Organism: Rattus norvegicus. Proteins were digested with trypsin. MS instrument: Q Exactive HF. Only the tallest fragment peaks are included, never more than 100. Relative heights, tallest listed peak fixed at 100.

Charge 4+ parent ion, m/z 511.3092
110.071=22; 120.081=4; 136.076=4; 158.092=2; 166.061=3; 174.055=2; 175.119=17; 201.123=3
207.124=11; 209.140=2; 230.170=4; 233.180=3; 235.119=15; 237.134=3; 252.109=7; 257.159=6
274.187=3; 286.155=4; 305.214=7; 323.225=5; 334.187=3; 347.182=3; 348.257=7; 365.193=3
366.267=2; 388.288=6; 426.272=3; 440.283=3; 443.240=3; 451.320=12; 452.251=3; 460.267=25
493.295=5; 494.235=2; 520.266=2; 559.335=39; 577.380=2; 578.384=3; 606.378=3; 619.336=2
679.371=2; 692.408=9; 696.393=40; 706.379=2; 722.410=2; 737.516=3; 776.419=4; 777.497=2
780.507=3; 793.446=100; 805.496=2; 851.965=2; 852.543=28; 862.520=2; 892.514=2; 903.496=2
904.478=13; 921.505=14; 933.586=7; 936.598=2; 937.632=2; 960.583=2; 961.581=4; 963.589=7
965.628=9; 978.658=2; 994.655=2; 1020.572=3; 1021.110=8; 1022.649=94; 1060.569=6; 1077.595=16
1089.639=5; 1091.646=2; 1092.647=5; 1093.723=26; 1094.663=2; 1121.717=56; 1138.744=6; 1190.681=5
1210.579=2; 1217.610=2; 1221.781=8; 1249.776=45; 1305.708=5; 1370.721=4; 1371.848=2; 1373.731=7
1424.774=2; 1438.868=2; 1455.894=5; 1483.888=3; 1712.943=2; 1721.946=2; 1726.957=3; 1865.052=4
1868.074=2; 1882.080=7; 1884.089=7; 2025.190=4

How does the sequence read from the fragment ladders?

In neutral form, the 4+ precursor at m/z 511.3092 has a mass of 2041.208 Da.

Here is the y series, read from the C-terminus and starting from water plus a proton (19.018):
y1 175.119: +156.101 = R
y2 274.187: +99.068 = V
y3 460.267: +186.080 = W
y4 559.335: +99.068 = V
y5 696.393: +137.058 = H
y6 793.446: +97.053 = P
y7 921.505: +128.059 = Q
y8 1020.572: +99.067 = V
y9 1077.595: +57.023 = G
y10 1190.681: +113.086 = L/I
y11 1305.708: +115.027 = D
Gap from the last y ion to MH+: 736.51 = K(+304.21) with the terminal +304.21

From the N-terminus, the b series, with one proton (1.007) as its origin:
b1 737.516: +736.509 = K(+304.21) with the terminal +304.21
b2 852.543: +115.027 = D
b3 965.628: +113.085 = L/I
b4 1022.649: +57.021 = G
b5 1121.717: +99.068 = V
b6 1249.776: +128.059 = Q
b8 1483.888: +234.112 = a gap that could be A + Y, or F + S, or H + P

Assigned peptide [+304.2071]-K[+304.2071]DIGVQPHVWVR, theoretical mass 2041.208 Da. These steps cannot tell L from I.

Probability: 99%
Marked peaks:
- y6, 793.446
- b4, 1022.649
- b5, 1121.717
- b6, 1249.776
- y5, 696.393
- y4, 559.335
- b2, 852.543
- a5, 1093.723
- y3, 460.267
- imm(H), 110.071
- y1, 175.119
- y9, 1077.595
- int(PH), 235.119
- y7, 921.505
- y7-NH3, 904.478
- int(PH-CO), 207.124
- b3, 965.628
- a6, 1221.781
- whole tag, 305.214
- y9-NH3, 1060.569
- y2-NH3, 257.159
- a8, 1455.894
- y11, 1305.708
- y10, 1190.681
- y6-NH3, 776.419
- int(VW), 286.155
- int(PHV), 334.187
- b8, 1483.888
- b1, 737.516
- y2, 274.187
- y3-NH3, 443.240
- y8, 1020.572
- int(HV), 237.134
- int(PHVWV), 619.336
- int(HV-CO), 209.140
- y1-NH3, 158.092
- int(PHVW), 520.266
- y5-NH3, 679.371
- a3, 937.632
- a4, 994.655